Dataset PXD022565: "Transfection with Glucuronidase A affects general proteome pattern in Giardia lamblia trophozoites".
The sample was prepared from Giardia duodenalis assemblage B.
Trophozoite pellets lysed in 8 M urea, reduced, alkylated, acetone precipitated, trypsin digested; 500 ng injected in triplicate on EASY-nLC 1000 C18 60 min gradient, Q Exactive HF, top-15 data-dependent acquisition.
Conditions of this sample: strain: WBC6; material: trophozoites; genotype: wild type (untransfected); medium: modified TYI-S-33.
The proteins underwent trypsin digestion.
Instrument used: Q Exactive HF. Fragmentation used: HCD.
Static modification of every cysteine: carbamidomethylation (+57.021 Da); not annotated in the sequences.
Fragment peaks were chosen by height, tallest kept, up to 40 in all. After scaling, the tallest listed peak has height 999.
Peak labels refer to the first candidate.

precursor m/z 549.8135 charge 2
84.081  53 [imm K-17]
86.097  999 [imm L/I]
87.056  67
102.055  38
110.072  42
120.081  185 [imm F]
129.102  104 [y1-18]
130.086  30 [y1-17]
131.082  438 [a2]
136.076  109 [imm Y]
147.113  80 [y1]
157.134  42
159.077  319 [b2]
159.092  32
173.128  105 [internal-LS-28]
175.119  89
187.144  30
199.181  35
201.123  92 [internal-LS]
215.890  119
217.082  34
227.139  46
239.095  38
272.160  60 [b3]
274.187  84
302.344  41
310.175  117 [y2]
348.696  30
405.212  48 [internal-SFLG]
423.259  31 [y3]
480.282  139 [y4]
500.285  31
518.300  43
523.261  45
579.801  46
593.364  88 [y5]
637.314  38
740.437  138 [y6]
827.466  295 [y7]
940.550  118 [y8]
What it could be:
* SALSFLGLYK (confidence 0.99)
Molecular formula: C53H83N11O14
Theoretical neutral mass: 1097.6121 Da
Share of listed intensity explained: 79%
Backbone bonds with an ion: 8 of 9
Source protein: GTP-binding protein Sar1/ small GTPase (QR46_2285, A0A132NUG4)
Residues whose order the peaks leave open: S1-A2